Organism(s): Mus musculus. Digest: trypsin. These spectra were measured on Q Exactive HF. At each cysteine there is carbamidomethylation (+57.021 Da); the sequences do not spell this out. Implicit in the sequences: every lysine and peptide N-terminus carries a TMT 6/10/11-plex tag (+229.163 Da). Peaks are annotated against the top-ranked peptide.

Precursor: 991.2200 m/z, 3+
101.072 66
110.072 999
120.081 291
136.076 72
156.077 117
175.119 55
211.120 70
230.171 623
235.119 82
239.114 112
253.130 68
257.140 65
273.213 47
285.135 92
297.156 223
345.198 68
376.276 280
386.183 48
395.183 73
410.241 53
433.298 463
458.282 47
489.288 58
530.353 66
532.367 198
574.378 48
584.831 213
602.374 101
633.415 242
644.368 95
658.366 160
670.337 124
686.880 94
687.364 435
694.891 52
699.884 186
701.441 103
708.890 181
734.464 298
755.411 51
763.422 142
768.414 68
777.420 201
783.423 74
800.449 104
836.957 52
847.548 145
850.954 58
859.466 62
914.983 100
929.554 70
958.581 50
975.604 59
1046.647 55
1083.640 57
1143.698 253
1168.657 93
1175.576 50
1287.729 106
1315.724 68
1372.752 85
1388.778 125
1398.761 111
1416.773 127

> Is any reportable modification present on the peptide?
Modifications to report: none.

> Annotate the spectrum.
y1+ at 376.28; y2+ at 433.30; y3+ at 532.37; y4+ at 633.42; y5+ at 734.46; y6+ at 847.55; y7+ at 975.60; y8+ at 1046.65; y9+ at 1143.70; b1+ at 345.20; b4+ at 687.36; b5+ at 800.45; b9+ at 1168.66; b9++ at 584.83; b10+ at 1315.72; b10++ at 658.37; b11+ at 1416.77; b11++ at 708.89; b12++ at 777.42; b13++ at 850.95; b14++ at 914.98; y7-NH3+ at 958.58; b4-NH3+ at 670.34; b5-NH3+ at 783.42; b11-H2O+ at 1398.76; b11-H2O++ at 699.88; b12-H2O++ at 768.41; a10+ at 1287.73; a11+ at 1388.78; internal-TH-CO at 211.12; internal-TH at 239.11; internal-HF-CO at 257.14; internal-HF at 285.14; internal-QPA at 297.16; internal-FTH at 386.18; internal-PAQL at 410.24; immonium Q at 101.07; immonium H at 110.07; immonium F at 120.08; whole tag at 230.17

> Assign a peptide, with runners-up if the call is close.
DRADLPTLGFTHFQPAQLTTVGK
Reliability: almost certain, 99%

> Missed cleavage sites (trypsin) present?
1: after R2.

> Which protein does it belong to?
Adenylosuccinate lyase (Adsl, P54822), residues 148 to 170.